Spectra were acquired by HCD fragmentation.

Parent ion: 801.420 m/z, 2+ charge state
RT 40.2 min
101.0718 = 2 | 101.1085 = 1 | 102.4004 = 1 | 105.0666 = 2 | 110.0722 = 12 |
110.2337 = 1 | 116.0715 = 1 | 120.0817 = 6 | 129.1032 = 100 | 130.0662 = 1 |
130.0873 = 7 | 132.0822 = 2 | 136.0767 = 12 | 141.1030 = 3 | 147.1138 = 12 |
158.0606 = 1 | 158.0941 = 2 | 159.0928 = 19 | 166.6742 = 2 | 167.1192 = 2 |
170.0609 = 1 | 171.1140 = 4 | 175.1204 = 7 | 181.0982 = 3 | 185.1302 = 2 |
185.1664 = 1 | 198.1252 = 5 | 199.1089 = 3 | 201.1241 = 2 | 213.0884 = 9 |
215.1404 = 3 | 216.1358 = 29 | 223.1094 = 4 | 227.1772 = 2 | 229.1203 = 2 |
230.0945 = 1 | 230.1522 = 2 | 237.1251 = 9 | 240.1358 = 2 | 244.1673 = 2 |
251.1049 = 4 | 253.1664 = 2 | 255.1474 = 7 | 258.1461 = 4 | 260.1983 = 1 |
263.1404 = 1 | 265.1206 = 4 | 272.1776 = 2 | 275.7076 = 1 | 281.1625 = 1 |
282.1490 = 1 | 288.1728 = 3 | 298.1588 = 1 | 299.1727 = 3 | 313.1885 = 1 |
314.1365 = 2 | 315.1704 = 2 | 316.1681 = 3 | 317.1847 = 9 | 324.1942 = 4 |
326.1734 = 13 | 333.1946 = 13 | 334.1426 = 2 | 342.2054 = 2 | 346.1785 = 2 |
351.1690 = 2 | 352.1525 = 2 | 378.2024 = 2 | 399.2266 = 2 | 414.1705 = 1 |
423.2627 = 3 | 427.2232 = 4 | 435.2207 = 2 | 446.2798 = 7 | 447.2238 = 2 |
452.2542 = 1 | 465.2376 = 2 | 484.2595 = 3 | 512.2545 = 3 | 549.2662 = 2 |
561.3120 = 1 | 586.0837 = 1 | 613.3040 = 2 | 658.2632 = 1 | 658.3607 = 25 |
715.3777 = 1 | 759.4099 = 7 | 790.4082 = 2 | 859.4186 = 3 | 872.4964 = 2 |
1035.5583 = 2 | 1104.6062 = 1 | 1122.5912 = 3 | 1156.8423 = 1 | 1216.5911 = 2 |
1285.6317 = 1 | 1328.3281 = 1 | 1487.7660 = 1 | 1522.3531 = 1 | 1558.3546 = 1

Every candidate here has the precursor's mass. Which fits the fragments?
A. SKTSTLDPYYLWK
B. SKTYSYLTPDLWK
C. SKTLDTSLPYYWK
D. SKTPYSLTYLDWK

B, that is, SKTYSYLTPDLWK.

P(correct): 99%
Peak labels: 129.1032 [y1-H2O]; 216.1358 [b2]; 658.3607 [y5]; 159.0928 [Imm-W]; 326.1734 [int PDL]; 333.1946 [y2]; 147.1138 [y1]; 136.0767 [Imm-Y]; 317.1847 [b3]; 446.2798 [y3]; 130.0873 [y1-NH3]; 759.4099 [y6]; 198.1252 [b2-H2O]; 427.2232 [int LTPD]; 199.1089 [b2-NH3]; 1122.5912 [y9]; 299.1727 [b3-H2O]; 316.1681 [y2-NH3]; 512.2545 [int PDLW]; 872.4964 [y7]; 314.1365 [int TPD]; 334.1426 [int TYS-H2O]; 465.2376 [int SYLT]; 352.1525 [int TYS]; 549.2662 [b5-H2O]; 1035.5583 [y8]; 378.2024 [int YLT]; 561.3120 [y4]; 101.1085 [Imm-K]; 414.1705 [int YSY]